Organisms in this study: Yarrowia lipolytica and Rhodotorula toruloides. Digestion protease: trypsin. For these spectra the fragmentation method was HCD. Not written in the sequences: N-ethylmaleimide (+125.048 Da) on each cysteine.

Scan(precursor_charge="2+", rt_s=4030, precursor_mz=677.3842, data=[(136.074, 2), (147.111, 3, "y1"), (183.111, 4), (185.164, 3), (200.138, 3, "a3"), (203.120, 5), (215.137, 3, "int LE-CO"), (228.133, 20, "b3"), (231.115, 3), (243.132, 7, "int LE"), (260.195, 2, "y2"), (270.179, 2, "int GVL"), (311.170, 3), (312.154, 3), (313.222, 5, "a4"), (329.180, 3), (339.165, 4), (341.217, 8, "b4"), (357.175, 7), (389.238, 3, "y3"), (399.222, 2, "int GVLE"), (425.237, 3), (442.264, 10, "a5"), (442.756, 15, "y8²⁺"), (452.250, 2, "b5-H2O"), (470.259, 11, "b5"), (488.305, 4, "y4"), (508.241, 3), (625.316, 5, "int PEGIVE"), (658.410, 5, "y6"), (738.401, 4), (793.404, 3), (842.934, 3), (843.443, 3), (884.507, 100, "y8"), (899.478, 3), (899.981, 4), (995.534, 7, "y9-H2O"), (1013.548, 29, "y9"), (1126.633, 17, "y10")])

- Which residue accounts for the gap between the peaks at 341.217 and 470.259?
  For a gap of 129.042, the match is glutamate (E), with residue mass 129.043.

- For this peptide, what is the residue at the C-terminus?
  Lysine, symbol K.

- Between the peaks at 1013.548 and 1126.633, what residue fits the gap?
  Peak-to-peak difference 113.085; matches leucine or isoleucine (L/I), residue mass 113.084.

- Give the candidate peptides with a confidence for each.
  AGVLEPEGIVEIK
Est. probability: 99%
Also possible: none

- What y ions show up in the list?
  y1, y2, y3, y4, y6, y8, y9 and y10.

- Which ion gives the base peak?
  Peak at m/z 884.507, assigned y8: the last 8 residues (PEGIVEIK), charge 1+.